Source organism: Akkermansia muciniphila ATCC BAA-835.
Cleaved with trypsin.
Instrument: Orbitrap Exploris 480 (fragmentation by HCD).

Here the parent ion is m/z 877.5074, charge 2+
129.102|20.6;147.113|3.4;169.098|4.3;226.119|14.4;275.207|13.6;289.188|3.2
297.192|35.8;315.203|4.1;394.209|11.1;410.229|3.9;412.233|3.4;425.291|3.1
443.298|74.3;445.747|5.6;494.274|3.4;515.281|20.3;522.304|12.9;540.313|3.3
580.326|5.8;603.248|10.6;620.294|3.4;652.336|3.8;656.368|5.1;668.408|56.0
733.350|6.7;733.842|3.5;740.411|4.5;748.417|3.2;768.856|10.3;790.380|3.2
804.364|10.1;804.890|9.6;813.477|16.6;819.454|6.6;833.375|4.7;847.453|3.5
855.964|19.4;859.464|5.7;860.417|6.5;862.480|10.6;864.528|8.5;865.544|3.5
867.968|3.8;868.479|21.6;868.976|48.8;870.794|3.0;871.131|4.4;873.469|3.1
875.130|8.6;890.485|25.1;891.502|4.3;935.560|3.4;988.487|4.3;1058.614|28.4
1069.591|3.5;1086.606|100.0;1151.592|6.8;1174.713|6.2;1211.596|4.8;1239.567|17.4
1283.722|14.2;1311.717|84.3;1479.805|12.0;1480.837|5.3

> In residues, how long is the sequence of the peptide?
Length: 18 residues.

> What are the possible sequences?
RAPSPAPAAAPVPQPAKK - 0.99

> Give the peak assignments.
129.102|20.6 y1-H2O;147.113|3.4 y1;169.098|4.3 int AP;226.119|14.4 int PQ;275.207|13.6 y2;289.188|3.2 ?
297.192|35.8 int PAK;315.203|4.1 ?;394.209|11.1 int PQPA;410.229|3.9 b9^2;412.233|3.4 b4;425.291|3.1 y4-H2O
443.298|74.3 y4;445.747|5.6 b10^2;494.274|3.4 b11^2;515.281|20.3 ?;522.304|12.9 int PQPAK;540.313|3.3 ?
580.326|5.8 b6;603.248|10.6 ?;620.294|3.4 ?;652.336|3.8 ?;656.368|5.1 b14^2;668.408|56.0 y6
733.350|6.7 ?;733.842|3.5 ?;740.411|4.5 b16^2;748.417|3.2 b8;768.856|10.3 ?;790.380|3.2 ?
804.364|10.1 ?;804.890|9.6 ?;813.477|16.6 ?;819.454|6.6 b9;833.375|4.7 ?;847.453|3.5 ?
855.964|19.4 ?;859.464|5.7 ?;860.417|6.5 ?;862.480|10.6 ?;864.528|8.5 y8;865.544|3.5 ?
867.968|3.8 ?;868.479|21.6 ?;868.976|48.8 ?;870.794|3.0 ?;871.131|4.4 ?;873.469|3.1 b10-NH3
875.130|8.6 ?;890.485|25.1 b10;891.502|4.3 ?;935.560|3.4 y9;988.487|4.3 ?;1058.614|28.4 a12
1069.591|3.5 b12-NH3;1086.606|100.0 b12;1151.592|6.8 ?;1174.713|6.2 y12;1211.596|4.8 ?;1239.567|17.4 ?
1283.722|14.2 a14;1311.717|84.3 b14;1479.805|12.0 b16;1480.837|5.3 ?